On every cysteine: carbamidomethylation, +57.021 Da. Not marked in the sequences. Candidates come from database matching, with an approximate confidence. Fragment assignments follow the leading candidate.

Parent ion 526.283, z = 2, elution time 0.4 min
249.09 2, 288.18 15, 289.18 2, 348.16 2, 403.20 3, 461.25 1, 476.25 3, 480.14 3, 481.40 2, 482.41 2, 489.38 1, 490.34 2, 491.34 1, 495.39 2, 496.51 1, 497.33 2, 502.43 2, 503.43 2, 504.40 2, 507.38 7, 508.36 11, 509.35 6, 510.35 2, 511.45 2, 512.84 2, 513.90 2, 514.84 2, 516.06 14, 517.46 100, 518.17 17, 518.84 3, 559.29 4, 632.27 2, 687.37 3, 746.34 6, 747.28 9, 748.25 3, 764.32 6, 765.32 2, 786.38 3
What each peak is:
288.18 → y2 +IR
403.20 → y3 +D
559.29 → y5 +GV
687.37 → y6 +Q
786.38 → y7 +V
764.32 → b7
476.25 → b4-NH3
632.27 → b6-NH3
746.34 → b7-H2O
747.28 → b7-NH3
517.46 → precursor-H2O++
518.17 → precursor-NH3++
748.25 → b7-NH3 isotope
765.32 → b7 isotope
Candidate: QHVQGVDIR
Estimated probability: 0.99
Mods: none; Elemental formula: C44H74N16O14; Theoretical neutral mass: 1050.5570 Da; Observed mass: 1050.551 Da

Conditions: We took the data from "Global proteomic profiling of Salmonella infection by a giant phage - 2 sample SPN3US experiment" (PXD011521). Proteins were cut into peptides with trypsin. MS used: LTQ Orbitrap Velos. Fragments were measured at unit resolution, so match them within 0.5 m/z.